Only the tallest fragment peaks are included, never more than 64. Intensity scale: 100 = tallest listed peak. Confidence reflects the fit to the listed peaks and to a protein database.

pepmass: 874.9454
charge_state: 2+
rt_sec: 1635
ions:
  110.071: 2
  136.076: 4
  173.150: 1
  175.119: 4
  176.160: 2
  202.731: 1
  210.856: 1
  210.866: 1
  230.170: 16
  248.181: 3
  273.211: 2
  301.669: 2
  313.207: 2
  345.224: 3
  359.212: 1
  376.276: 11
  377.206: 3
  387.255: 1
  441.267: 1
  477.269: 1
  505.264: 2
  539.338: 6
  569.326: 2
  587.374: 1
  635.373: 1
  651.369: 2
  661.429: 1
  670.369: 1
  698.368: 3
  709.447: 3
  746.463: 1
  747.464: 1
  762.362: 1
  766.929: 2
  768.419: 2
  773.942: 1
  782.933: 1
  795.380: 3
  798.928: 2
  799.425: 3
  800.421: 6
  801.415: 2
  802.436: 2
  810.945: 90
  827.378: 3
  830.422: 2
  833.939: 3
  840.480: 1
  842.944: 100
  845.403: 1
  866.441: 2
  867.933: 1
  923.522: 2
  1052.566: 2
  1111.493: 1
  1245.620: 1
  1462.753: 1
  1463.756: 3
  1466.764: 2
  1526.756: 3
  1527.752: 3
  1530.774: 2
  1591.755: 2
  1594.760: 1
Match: [TMT6plex]-M[Oxidation]QQEM[Oxidation]MGLYK[TMT6plex]
ID confidence: good
Lower-ranked matches: none found
Mods: a TMT 6/10/11-plex tag on the N-terminus, oxidation on M1, oxidation on M5 and a TMT 6/10/11-plex tag on K10 | Formula: C69[13C]8H127N15[15N]2O22S3 | Precursor mass error: +2.8 ppm | Explained intensity: 48% | Bonds covered: 7 of 9 | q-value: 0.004 | Order not fixed by the main ion series: Q3-E4, G7-L8
What each peak is:
* 376.276 = y1 +K[TMT6plex]
* 539.338 = y2 +Y
* 709.447 = y4 +GL
* 840.480 = y5 +M
* 377.206 = b1 +[TMT6plex]-M[Oxidation]
* 505.264 = b2 +Q
* 762.362 = b4 +QE
* 923.522 = y6-CH4SO
* 1052.566 = y7-CH4SO
* 441.267 = b2-CH4SO
* 569.326 = b3-CH4SO
* 698.368 = b4-CH4SO
* 845.403 = b5-CH4SO
* 477.269 = a2
* 842.944 = precursor-CH4SO 2+
* 866.441 = precursor-NH3 2+
* 136.076 = immonium Y
* 230.170 = whole tag

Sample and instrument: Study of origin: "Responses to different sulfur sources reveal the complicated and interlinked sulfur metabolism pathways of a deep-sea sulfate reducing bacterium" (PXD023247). Biological source: Oceanidesulfovibrio marinus. The sample: run type: fraction series; strain: CS1; material: cells. Protein digestion was performed with trypsin. Spectra were acquired by HCD fragmentation; the instrument was Q Exactive Plus.